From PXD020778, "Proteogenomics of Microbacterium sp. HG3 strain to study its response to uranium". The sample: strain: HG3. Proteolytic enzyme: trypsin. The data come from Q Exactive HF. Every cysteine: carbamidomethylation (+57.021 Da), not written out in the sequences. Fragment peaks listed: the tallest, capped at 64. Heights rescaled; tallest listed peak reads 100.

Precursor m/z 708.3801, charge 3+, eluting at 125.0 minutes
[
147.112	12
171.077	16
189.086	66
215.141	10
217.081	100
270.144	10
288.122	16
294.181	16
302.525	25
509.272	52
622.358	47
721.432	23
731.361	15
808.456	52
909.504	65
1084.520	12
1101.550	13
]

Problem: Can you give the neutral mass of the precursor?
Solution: Subtract 1.00728 from the m/z and multiply the result by 3: 2122.118 Da.

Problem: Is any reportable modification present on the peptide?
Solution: No reportable modification.

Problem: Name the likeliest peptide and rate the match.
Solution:
1. SEATDKVIEQITSVLSQFK, probability 99%

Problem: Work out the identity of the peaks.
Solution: 147.112 y1 | 294.181 y2 | 509.272 y4 | 622.358 y5 | 721.432 y6 | 808.456 y7 | 909.504 y8 | 217.081 b2 | 288.122 b3 | 731.361 b7 | 1101.550 b10 | 1084.520 b10-NH3 | 189.086 a2 | 215.141 IT internal

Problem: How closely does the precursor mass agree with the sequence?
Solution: The theoretical value, m/z 708.3792, yields a relative error of +1.3 ppm.

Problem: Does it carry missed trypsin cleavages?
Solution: 1 (after K6).